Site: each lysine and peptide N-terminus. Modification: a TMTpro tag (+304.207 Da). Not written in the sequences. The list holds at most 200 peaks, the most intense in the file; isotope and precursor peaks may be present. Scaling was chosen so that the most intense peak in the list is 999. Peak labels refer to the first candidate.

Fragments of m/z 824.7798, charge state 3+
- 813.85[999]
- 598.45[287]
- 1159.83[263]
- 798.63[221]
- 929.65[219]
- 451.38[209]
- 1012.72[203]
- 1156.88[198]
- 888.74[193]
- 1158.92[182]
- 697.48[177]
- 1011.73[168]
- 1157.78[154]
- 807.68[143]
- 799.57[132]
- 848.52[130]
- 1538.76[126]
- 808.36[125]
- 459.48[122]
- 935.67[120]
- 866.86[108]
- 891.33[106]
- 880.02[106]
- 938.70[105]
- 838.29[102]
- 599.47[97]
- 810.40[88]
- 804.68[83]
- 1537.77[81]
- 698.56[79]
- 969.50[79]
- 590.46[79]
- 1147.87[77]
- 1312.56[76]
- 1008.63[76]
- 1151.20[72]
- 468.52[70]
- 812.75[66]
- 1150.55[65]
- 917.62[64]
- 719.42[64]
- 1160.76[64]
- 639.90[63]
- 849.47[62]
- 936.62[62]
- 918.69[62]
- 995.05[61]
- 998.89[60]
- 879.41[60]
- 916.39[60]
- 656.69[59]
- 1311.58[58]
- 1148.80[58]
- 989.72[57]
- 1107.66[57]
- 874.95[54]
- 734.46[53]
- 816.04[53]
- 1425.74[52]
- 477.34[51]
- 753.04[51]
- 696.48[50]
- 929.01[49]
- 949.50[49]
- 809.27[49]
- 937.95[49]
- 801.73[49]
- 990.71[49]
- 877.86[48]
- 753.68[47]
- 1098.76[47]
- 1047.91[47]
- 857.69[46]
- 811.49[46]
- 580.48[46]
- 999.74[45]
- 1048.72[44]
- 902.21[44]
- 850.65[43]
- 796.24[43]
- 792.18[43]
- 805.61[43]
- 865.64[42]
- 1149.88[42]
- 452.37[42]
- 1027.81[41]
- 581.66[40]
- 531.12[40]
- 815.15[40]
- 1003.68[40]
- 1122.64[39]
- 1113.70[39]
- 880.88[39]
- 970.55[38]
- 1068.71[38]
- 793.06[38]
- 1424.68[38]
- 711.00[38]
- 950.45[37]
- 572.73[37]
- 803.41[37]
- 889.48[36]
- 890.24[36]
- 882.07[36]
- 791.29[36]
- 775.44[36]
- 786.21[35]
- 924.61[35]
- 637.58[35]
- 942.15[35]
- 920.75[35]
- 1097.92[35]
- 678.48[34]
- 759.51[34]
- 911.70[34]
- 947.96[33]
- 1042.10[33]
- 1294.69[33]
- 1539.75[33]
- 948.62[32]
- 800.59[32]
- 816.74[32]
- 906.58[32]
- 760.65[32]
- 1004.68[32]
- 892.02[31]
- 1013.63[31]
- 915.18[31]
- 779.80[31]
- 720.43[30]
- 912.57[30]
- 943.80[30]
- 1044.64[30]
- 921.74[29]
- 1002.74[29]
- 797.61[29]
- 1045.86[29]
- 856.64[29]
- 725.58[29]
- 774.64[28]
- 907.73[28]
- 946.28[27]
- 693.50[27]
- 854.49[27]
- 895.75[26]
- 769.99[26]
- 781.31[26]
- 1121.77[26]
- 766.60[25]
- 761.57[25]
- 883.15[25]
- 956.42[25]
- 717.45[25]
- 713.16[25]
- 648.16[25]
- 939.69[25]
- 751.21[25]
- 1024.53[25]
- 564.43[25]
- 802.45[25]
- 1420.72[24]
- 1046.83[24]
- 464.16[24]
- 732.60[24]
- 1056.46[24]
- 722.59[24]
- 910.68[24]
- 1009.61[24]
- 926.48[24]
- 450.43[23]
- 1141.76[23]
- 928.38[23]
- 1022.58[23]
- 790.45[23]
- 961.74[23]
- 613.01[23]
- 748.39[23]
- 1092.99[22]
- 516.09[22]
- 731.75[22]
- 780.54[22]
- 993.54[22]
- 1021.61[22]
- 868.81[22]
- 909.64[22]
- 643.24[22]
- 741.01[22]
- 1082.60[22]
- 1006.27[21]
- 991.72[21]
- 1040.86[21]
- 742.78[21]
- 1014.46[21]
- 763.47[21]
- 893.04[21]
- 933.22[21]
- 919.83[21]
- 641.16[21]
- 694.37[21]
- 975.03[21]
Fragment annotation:
451.38 y1
452.37 y1 isotope
477.34 b2
590.46 b3
598.45 y2
599.47 y2 isotope
697.48 y3
698.56 y3 isotope
719.42 b4
720.43 b4 isotope
798.63 y4
799.57 y4 isotope
838.29 b12++
848.52 b5
849.47 b5 isotope
888.74 b13++
935.67 y5
936.62 y5 isotope
1011.73 b15++
1537.77 b11
Putative peptide: GDLEEYGQDLLHTVFK [0.99]
Molecular formula: C100[13C]14H176N22[15N]4O34
Mass error: -0.7 ppm
Cleavages seen: 9 of 15
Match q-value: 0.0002
Protein: Nicotinamide phosphoribosyltransferase (NAMPT, P43490)
Taxon: Homo sapiens
Observed mass: 2471.318 Da

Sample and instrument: Species: Homo sapiens. Recorded for this sample: strain: HEK293T; material: cultured cells; extract: AHA-labelled newly synthesized proteins, streptavidin enrichment. Enzyme: trypsin. Data were collected with CID fragmentation on Orbitrap Fusion Lumos. Low-resolution MS/MS; allow 0.5 m/z on fragment masses.